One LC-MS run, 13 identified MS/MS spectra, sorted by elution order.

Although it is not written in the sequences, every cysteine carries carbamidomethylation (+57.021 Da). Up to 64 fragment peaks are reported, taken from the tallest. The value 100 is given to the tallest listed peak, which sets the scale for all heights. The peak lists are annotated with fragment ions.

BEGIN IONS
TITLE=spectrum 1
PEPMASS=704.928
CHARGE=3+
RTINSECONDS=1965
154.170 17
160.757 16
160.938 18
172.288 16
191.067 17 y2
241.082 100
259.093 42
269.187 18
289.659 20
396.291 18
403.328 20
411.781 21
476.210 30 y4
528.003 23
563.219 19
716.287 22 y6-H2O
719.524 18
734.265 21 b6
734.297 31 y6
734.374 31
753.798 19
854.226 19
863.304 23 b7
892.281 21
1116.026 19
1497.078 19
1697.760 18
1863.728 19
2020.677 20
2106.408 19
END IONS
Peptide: KMDDDEEEEEEEEERGD
P(correct): 90%
Could also be: none found
Modified residues: none; Formula: C80H121N21O44S; Measured neutral mass: 2111.762 Da

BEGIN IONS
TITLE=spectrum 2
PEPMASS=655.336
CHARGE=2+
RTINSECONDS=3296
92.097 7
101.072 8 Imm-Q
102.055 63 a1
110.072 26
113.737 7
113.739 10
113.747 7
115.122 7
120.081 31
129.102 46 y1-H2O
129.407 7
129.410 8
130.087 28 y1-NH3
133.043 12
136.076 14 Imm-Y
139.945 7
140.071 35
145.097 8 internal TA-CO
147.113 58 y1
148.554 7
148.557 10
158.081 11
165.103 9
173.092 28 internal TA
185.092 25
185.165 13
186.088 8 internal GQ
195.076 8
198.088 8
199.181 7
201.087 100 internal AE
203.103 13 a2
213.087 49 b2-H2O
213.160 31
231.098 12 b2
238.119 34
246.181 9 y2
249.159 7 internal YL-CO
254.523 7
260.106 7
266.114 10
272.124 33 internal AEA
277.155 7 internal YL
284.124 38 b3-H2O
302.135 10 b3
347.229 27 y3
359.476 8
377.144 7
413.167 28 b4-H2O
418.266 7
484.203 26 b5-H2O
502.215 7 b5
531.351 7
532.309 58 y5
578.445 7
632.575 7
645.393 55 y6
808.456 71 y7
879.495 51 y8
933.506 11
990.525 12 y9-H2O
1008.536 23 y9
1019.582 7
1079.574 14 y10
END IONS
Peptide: ETAEAYLGQTVK
P(correct): 99%
Could also be: none found
Modified residues: none; Formula: C57H92N14O21; Measured neutral mass: 1308.657 Da

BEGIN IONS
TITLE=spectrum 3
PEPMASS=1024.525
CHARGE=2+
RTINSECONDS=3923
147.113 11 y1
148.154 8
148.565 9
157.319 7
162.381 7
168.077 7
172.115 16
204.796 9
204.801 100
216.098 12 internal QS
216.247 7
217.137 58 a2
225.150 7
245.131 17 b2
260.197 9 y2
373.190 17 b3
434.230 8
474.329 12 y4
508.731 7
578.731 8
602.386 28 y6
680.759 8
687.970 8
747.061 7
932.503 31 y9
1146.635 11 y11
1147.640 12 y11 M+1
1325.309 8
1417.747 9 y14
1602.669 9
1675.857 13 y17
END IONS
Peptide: MIQSGNGDVTITNDGATILK
P(correct): 90%
Could also be: none found
Modified residues: none; Formula: C85H146N24O32S; Measured neutral mass: 2047.035 Da

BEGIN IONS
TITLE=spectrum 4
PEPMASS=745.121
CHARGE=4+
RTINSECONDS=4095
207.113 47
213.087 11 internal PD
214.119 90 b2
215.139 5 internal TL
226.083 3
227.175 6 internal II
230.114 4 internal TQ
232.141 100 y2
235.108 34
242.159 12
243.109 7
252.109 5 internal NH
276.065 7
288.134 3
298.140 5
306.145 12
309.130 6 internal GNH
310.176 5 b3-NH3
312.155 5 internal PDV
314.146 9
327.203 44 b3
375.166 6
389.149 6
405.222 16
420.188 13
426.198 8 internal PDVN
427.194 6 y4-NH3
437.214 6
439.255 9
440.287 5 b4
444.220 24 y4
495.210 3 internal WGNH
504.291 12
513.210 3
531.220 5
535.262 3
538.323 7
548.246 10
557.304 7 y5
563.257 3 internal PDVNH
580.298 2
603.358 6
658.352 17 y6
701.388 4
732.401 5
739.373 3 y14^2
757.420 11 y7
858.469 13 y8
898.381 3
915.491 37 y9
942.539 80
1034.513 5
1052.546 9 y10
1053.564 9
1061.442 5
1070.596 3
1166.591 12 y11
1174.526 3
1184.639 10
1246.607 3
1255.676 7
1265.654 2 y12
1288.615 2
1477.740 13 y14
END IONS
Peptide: NVIIWGNHSSTQYPDVNHGTVTLPDGR
P(correct): 99%
Could also be: none found
Modified residues: none; Formula: C130H197N39O42; Measured neutral mass: 2976.455 Da

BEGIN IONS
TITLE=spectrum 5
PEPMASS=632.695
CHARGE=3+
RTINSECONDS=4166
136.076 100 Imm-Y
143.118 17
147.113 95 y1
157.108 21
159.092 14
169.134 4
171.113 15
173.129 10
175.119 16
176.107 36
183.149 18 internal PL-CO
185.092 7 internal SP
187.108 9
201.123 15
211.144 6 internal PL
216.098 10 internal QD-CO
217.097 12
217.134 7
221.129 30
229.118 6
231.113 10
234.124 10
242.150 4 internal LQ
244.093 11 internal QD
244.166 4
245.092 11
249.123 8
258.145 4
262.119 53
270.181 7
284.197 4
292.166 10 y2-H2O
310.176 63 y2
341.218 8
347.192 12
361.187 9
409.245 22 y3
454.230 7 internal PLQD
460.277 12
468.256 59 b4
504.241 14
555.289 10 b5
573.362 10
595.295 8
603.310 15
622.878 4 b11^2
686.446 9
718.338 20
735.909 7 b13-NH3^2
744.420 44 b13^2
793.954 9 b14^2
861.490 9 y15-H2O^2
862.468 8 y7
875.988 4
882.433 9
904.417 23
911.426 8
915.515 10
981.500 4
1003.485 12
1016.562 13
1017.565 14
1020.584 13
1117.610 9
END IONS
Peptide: RPVDSPLRLPLQDVYK
P(correct): 90%
Could also be: none found
Modified residues: none; Formula: C86H142N24O24; Measured neutral mass: 1895.063 Da

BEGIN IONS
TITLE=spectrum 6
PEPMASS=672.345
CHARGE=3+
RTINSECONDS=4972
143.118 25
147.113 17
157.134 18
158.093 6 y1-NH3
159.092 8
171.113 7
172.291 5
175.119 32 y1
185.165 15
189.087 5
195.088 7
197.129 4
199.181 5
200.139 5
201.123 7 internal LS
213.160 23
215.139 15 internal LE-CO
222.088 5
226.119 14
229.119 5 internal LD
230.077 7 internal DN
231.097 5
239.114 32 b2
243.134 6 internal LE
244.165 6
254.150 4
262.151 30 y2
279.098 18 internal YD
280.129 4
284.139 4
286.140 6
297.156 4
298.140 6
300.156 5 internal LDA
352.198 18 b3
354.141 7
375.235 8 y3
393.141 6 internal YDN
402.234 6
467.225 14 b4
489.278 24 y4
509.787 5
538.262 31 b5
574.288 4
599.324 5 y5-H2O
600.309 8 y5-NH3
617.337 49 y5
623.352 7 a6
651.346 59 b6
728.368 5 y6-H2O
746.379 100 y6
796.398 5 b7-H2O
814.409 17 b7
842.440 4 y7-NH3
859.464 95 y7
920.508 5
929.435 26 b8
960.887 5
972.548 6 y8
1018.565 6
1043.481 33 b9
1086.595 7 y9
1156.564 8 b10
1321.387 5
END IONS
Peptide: THLDALYDNLLEQNLSR
P(correct): 99%
Could also be: none found
Modified residues: none; Formula: C87H139N25O30; Measured neutral mass: 2014.013 Da

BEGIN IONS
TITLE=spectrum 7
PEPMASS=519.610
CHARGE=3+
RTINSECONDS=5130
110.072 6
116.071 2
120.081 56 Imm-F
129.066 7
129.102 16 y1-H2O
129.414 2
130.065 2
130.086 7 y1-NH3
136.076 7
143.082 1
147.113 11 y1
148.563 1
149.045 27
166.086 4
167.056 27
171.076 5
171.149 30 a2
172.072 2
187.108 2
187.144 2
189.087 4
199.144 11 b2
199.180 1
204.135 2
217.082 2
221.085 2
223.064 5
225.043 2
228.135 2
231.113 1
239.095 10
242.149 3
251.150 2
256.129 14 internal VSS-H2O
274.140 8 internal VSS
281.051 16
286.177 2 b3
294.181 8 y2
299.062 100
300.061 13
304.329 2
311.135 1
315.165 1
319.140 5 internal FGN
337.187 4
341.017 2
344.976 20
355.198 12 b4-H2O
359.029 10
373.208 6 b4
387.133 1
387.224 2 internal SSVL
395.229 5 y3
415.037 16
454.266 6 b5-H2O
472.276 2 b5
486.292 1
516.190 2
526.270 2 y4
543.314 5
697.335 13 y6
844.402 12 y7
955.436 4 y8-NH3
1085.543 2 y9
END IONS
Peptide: VVSSVLQFGNMTFK
P(correct): 99%
Could also be: none found
Modified residues: none; Formula: C71H113N17O20S; Measured neutral mass: 1555.808 Da

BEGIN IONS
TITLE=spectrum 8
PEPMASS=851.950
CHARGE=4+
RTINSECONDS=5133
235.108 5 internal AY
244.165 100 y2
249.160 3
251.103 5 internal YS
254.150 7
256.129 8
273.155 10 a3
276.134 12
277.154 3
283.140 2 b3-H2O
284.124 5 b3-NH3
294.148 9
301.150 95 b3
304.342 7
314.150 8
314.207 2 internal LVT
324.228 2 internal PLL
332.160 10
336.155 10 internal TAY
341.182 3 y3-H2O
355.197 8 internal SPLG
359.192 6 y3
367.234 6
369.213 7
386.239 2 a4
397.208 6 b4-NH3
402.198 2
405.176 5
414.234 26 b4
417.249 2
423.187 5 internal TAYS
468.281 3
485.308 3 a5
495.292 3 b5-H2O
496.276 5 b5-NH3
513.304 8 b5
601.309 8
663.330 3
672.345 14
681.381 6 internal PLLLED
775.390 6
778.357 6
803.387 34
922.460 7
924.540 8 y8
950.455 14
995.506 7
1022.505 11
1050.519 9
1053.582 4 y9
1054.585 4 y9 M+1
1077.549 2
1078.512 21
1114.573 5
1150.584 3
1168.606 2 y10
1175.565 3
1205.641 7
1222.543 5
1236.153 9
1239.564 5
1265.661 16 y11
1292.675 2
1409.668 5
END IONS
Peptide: SNVLVTAYSPLGSPDRPWAKPDEPLLLEDPK
P(correct): 90%
Could also be: none found
Modified residues: none; Formula: C155H242N38O48; Measured neutral mass: 3403.771 Da
Likely co-fragmented peptide: FRAPEAMFQPSFLGMESAGIHETTYNSIM(+15.99)K, 4+, precursor 852.40. Ions: y2 (294.148) | b5 (601.309) | b6 (672.345) | b7 (803.387) | b8 (950.455) | b9 (1078.512) | b10 (1175.565) | y10 (1239.564) | b12 (1409.668)

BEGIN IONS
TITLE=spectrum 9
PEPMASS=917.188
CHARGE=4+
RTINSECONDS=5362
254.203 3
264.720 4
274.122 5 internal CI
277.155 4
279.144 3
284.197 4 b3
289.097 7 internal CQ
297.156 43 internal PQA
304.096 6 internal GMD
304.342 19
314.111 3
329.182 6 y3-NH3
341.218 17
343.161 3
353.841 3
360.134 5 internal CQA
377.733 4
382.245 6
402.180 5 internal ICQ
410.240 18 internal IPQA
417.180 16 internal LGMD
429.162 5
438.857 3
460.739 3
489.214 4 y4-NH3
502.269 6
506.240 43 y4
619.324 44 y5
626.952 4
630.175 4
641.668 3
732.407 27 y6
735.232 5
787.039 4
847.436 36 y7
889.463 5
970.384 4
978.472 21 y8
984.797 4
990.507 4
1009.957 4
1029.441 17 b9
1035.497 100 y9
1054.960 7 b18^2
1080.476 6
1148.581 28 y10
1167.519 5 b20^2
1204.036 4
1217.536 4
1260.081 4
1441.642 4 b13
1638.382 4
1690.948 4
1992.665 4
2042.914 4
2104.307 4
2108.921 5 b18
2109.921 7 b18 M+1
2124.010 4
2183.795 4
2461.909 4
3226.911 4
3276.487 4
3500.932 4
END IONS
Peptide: AIVDCGFEHPSEVQHECIPQAILGMDIICQAK
P(correct): 90%
Could also be: none found
Modified residues: only the fixed ones; Formula: C157H249N43O50S4; Measured neutral mass: 3664.723 Da

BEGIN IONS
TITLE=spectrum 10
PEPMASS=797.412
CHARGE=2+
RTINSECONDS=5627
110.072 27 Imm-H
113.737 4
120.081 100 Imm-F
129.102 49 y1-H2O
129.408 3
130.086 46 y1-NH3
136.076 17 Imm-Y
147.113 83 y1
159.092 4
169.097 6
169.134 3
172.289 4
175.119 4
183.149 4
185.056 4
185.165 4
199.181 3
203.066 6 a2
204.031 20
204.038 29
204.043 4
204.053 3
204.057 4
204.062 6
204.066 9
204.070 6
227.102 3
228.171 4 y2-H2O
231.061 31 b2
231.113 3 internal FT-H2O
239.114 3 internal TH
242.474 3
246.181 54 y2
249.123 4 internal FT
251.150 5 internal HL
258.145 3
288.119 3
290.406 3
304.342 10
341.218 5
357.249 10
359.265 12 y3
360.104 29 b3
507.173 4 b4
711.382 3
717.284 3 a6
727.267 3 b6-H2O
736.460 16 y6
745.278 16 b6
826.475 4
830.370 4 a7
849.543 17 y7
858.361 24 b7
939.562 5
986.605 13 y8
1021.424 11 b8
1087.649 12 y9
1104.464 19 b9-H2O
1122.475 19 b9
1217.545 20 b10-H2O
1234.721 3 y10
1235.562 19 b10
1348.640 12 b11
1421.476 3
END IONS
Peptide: DDEFTHLYTLIVK
P(correct): 99%
Could also be: none found
Modified residues: none; Formula: C74H112N16O23; Measured neutral mass: 1592.809 Da

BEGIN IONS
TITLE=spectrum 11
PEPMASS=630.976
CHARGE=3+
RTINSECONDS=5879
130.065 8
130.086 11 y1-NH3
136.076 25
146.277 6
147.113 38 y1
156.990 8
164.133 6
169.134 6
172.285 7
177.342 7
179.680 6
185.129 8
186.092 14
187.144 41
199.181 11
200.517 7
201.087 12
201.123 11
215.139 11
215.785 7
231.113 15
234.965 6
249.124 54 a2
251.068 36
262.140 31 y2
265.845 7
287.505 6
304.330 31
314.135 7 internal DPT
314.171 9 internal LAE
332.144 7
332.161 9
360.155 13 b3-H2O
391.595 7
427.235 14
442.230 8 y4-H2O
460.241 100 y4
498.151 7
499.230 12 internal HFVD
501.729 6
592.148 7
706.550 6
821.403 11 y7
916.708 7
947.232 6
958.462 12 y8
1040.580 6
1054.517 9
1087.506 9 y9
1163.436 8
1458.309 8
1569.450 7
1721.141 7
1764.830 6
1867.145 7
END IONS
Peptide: EFTLAEIEHFVDPTDK
P(correct): 90%
Could also be: none found
Modified residues: none; Formula: C86H127N19O29; Measured neutral mass: 1889.906 Da

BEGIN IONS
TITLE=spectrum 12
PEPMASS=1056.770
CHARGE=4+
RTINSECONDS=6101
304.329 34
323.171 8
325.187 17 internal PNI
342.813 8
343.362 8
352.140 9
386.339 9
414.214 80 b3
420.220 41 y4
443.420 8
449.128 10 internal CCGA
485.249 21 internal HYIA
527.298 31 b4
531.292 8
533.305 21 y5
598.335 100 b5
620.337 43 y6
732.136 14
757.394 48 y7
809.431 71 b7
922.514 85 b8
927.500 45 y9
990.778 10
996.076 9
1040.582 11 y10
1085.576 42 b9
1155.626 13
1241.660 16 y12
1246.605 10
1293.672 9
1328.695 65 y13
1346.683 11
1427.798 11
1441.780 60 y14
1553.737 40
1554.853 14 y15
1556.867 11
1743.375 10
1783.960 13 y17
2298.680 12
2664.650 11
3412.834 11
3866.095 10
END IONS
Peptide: IHYIAPNIYCCGAGTAADTEYVTQLISSNIGLHSLSTGR
P(correct): 90%
Could also be: none found
Modified residues: only the fixed ones; Formula: C183H287N51O60S2; Measured neutral mass: 4223.051 Da

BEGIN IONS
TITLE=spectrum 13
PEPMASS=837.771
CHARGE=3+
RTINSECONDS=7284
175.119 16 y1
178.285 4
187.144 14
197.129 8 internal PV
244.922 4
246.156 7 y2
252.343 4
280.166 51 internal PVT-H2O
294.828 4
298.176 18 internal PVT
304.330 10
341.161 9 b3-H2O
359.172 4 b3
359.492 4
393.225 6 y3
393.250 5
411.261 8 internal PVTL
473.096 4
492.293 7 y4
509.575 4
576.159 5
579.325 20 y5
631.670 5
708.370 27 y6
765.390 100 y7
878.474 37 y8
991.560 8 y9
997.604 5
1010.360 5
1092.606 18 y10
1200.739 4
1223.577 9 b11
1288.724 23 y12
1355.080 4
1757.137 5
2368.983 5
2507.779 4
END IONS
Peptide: WTAISALEYGMPVTLIGESVFAR
P(correct): 99%
Could also be: none found
Modified residues: none; Formula: C116H179N27O33S; Measured neutral mass: 2510.291 Da

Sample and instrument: Enzymatic digestion was performed using trypsin. These spectra were measured on Q Exactive.